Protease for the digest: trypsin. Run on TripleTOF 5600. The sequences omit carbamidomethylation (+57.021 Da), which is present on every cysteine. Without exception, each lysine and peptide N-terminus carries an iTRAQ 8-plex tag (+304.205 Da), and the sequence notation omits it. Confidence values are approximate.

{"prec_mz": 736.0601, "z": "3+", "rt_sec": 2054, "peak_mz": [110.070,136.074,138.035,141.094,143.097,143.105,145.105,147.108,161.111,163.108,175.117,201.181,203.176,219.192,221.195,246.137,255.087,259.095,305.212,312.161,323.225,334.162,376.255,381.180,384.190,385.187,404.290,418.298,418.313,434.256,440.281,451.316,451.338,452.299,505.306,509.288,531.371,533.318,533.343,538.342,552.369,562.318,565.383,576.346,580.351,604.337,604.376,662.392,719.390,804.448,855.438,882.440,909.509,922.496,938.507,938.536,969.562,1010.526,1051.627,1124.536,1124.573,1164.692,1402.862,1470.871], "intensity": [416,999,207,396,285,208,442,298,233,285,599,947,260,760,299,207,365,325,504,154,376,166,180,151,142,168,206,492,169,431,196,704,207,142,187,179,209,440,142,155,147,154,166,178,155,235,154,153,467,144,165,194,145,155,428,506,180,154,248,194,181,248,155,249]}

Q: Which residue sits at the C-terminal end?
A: Lysine (K)

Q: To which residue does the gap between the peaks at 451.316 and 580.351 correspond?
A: Measured gap 129.035 versus residue mass 129.043: a match to glutamate (E).

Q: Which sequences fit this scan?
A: EVADYQNLFLEEK, 99%

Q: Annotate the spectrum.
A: 136.074 imm Y; 305.212 tag ion; 434.256 b(1); 451.316 y(1); 533.318 b(2); 580.351 y(2); 719.390 b(4); 882.440 b(5); 969.562 y(5); 1010.526 b(6); 1124.536 b(7)

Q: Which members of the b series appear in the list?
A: b1, b2, b4, b5, b6 and b7.

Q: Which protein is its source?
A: DUF7806 domain-containing protein (Ahy_B04g071764, A0A444ZLH4), residues 95 to 107 (shared; other genes: 1).